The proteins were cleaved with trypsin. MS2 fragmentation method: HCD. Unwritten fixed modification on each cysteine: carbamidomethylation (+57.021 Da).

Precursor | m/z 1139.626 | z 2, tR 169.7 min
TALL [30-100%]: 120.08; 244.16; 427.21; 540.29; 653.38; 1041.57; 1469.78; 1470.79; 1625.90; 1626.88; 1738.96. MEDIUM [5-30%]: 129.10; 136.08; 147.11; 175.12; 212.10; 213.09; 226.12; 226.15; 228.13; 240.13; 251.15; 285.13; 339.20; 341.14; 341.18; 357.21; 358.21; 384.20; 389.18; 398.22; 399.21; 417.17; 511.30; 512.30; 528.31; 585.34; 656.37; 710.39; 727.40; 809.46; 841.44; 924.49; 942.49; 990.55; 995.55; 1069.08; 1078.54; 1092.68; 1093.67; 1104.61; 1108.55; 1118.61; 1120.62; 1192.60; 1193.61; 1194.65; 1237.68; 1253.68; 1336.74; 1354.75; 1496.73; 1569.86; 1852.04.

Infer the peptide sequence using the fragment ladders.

Precursor m/z = 1139.626, charge = 2+, neutral mass = 2277.237 Da.

From a start of water plus a proton (19.018), the y ions read from the C-terminal end:
y1 147.11: +128.09 = K
y2 244.16: +97.05 = P
y3 358.21: +114.05 = N
y5 528.31: +170.10 = a gap that may be A + V, or G + L/I (this step gives no order)
y6 585.34: +57.03 = G
y7 656.37: +71.03 = A
y8 727.40: +71.03 = A
y9 841.44: +114.04 = N
y10 942.49: +101.05 = T
y11 1041.57: +99.08 = V
y 1354.75: +313.18 = a gap, not read here
y 1469.78: +115.03 = D
y 1738.96: +269.18 = a gap that may be L/I + R (this step gives no order)
y 1852.04: +113.08 = L/I
Subtract the last y ion from the whole peptide (MH+): 426.20 = a gap, not read here

b ladder, starting at 1.007 for a proton, read from the N-terminus:
b 427.21: +426.20 = a gap, not read here
b 540.29: +113.08 = L/I
b 653.38: +113.09 = L/I
b 710.39: +57.01 = G
b 809.46: +99.07 = V
b 924.49: +115.03 = D
b 1237.68: +313.19 = a gap, not read here
b 1336.74: +99.06 = V

Reading, N- to C-terminus: <gap 426.20>LLGVD<gap 313.19>VTNAAG<gap 170.10>NPK (unresolved stretches are given as masses). I and L are not distinguished.

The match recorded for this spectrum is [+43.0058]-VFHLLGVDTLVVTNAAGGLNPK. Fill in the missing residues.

[+43.0058]-VFH weighs 426.202, for the gap of 426.20.
TLV weighs 313.200, for the gap of 313.19.
GL weighs 170.106, for the gap of 170.10.
Peptide mass: 2277.248 Da (calculated).

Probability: 0.99
Peak identities: 147.11: y1 | 244.16: y2 | 358.21: y3 | 528.31: y5 | 585.34: y6 | 656.37: y7 | 727.40: y8 | 841.44: y9 | 942.49: y10 | 1041.57: y11 | 1354.75: y14 | 1469.78: y15 | 1625.90: y17 | 1738.96: y18 | 1852.04: y19 | 427.21: b3 | 540.29: b4 | 653.38: b5 | 710.39: b6 | 809.46: b7 | 924.49: b8 | 1237.68: b11 | 1336.74: b12 | 129.10: y1-H2O | 226.15: y2-H2O | 341.18: y3-NH3 | 511.30: y5-NH3 | 1120.62: b10-H2O | 399.21: a3 | 512.30: a4 | 212.10: int(NP) | 228.13: int(LN) | 251.15: int(HL) | 285.13: int(FH) | 398.22: int(FHL) | 120.08: imm F | 1470.79: y15 iso1